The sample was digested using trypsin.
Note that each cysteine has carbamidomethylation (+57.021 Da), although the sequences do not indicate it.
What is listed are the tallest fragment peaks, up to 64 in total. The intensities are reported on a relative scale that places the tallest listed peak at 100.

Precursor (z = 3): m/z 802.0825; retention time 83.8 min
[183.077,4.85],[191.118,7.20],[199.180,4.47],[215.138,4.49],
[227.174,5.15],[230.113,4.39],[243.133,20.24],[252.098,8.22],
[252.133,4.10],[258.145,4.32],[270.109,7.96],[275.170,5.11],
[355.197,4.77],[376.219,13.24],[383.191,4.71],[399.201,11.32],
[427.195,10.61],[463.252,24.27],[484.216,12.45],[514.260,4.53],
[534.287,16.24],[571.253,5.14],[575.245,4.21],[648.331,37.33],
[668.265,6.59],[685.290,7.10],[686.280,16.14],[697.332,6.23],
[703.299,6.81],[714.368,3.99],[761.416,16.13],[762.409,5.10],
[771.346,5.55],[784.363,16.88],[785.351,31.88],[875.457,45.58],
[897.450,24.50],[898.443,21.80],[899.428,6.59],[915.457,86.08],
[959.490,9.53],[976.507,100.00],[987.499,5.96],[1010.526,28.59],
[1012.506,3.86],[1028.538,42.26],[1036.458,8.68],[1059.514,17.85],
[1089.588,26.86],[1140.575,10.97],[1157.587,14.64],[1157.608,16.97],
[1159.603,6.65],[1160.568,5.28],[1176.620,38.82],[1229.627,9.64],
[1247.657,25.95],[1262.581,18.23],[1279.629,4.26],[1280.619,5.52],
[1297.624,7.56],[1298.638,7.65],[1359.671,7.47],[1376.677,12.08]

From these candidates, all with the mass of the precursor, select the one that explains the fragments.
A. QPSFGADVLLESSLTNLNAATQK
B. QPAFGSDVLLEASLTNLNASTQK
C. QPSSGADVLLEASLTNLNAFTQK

Choose B, QPAFGSDVLLEASLTNLNASTQK. b and y ions matched in the spectrum: 8 for A, 15 for B and 2 for C.

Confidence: very strong
Peaks accounted for: 976.507 y9, 915.457 b9, 875.457 y8, 1028.538 b10, 1176.620 y11, 648.331 y6, 785.351 b8-NH3, 1010.526 b10-H2O, 1089.588 y10, 1247.657 y12, 897.450 b9-H2O, 463.252 y4, 243.133 internal LE, 784.363 b8-H2O, 534.287 y5, 686.280 b7-NH3, 761.416 y7, 1157.587 b11, 376.219 y3, 484.216 b5-NH3, 427.195 b4-NH3, 1298.638 b13-NH3, 1359.671 y13-NH3, 685.290 b7-H2O, 703.299 b7, 1159.603 y11-NH3, 227.174 internal LL, 571.253 b6-NH3, 275.170 y2, 215.138 internal LT, 199.180 internal LL-CO, 230.113 internal TQ, 258.145 y2-NH3, 575.245 internal PAFGSD